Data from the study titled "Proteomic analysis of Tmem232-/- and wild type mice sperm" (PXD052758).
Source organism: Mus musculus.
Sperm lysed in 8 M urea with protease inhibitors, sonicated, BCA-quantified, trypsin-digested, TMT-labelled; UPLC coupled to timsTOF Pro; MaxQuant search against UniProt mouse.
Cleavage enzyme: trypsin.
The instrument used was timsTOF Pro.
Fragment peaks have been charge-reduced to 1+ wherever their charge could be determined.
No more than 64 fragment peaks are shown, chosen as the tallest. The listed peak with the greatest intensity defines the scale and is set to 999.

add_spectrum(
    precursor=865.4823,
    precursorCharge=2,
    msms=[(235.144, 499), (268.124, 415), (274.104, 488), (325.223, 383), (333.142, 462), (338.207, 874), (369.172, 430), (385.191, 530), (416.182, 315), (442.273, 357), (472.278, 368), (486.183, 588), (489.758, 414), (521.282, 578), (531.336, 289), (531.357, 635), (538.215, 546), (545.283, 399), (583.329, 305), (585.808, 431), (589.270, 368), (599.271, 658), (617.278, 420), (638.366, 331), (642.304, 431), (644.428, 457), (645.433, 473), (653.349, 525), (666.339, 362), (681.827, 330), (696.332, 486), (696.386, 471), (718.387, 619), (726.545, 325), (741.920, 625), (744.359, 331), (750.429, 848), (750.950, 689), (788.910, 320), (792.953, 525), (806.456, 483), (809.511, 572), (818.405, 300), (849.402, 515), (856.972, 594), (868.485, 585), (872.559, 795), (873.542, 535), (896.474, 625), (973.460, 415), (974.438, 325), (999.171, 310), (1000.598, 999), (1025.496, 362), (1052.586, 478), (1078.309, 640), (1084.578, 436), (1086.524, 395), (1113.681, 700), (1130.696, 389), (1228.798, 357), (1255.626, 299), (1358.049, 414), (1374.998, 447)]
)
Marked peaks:
274.104,int TN(deam)G
486.183,b5-H2O
531.357,y5
599.271,b6-H2O
617.278,b6
644.428,y6
741.920,y14-NH3++
750.429,y14++
806.456,y15-NH3++
856.972,prec-NH3++
872.559,y8
973.460,b9
1000.598,y9
1086.524,b10
1113.681,y10
ID: TETN(deam)GILQDLLLALSK
Estimated probability: 0.70
Other candidates: something else [0.30]